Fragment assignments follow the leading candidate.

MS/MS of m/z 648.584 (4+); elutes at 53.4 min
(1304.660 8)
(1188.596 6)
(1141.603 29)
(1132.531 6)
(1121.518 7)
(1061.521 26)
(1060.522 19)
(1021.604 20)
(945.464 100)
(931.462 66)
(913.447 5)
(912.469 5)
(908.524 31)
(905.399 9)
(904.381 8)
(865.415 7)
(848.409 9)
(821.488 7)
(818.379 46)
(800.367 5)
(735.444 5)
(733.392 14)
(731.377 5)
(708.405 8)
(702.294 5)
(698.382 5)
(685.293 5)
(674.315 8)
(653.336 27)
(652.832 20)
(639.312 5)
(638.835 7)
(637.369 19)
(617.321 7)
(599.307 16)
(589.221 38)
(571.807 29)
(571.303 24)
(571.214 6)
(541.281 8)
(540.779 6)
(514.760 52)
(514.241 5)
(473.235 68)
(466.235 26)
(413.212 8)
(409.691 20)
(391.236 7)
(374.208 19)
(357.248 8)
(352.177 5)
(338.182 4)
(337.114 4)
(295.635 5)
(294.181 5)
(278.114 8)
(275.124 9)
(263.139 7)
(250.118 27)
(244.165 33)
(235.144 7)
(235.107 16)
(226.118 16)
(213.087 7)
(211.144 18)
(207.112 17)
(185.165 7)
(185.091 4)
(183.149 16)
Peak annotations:
244.165	y2 +PK
357.248	y3 +I
733.392	y6 +FND
848.409	y7 +D
945.464	y8 +P
473.235	y8++
1188.596	y11 +GSV
275.124	b2 +HH
295.635	b5++ +SLD
352.177	b6++ +L
818.379	b7 +D
409.691	b7++
931.462	b8 +L
466.235	b8++
514.760	b9++ +P
1141.603	b10 +L
571.303	b10++
1304.660	b11 +Y
652.832	b11++
1060.522	b19++
800.367	b7-H2O
913.447	b8-H2O
183.149	internal LP-CO
185.091	internal PD-CO
211.144	internal LP
213.087	internal PD
235.144	internal YV-CO
263.139	internal YV
338.182	internal HSL
374.208	internal PLY
589.221	internal PDFND
571.807	b10++ M+1
653.336	b11++ M+1
Hits:
1. HHSLDLDLPLYVGSVPDFNDIPK [almost certain, 99%]
Formula: C119H179N29O36 | Calculated mass: 2590.3068 Da | Measured neutral mass: 2590.307 Da

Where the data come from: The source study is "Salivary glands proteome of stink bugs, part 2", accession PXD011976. Source species: Nezara viridula. Recorded for this sample: material: salivary glands; sex and stage: mature female; extract: soluble protein extract, trypsin digest. Protein cleavage by trypsin. Data acquired on Q Exactive Plus.